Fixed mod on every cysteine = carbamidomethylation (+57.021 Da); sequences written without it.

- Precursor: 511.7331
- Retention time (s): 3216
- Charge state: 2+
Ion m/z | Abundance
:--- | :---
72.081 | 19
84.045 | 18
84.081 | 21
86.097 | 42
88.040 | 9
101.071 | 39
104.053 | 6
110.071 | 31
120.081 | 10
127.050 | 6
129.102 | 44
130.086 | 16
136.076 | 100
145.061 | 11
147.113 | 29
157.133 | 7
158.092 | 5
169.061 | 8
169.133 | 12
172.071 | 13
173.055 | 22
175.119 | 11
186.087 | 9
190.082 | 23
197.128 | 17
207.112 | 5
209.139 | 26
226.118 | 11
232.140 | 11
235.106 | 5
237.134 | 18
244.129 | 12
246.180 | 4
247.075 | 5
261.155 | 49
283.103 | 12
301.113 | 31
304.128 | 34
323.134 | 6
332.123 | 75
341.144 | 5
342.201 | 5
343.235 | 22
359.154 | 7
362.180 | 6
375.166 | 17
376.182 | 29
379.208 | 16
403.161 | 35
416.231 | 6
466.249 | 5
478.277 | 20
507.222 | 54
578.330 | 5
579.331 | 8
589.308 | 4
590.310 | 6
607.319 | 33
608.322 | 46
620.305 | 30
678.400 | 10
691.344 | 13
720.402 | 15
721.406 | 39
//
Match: [-17.0265]-QGYALMDNK
Match confidence: 99%
Mods: cyclisation to pyroglutamate on the N-terminus | Molecular formula: C44H67N11O15S | Calculated mass: 1021.4539 Da | Precursor mass error: -2.2 ppm | Matched intensity: 55% | Measured neutral mass: 1021.452 Da | Order taken from the database: Q1-G2
Interpreted peaks:
  147.113 y1
  261.155 y2
  376.182 y3
  507.222 y4
  620.305 y5
  691.344 y6
  169.061 b2
  332.123 b3
  403.161 b4
  129.102 y1-H2O
  130.086 y1-NH3
  244.129 y2-NH3
  359.154 y3-NH3
  84.045 a1
  304.128 a3
  375.166 a4
  207.112 YA-CO internal
  235.106 YA internal
  247.075 MD internal
  84.081 K-NH3 immonium
  86.097 L/I immonium
  88.040 D immonium
  101.071 Q immonium
  104.053 M immonium
  136.076 Y immonium
Probable co-eluting peptide: DGQIEVFGR, charge 2, m/z 510.76; its peaks: b2 173.055, y1 175.119, y2 232.140, b3 301.113, y3 379.208, y4 478.277, y5 607.319, y6 720.402

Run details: Material from Segatella baroniae B14 was analysed. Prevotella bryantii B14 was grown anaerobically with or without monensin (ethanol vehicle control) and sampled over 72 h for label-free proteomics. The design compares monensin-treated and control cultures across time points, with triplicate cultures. Conditions of this sample: strain: B14; material: cells; medium: M2-B. The proteins had been digested by trypsin. The instrument was Q Exactive HF, and the fragmentation method was HCD.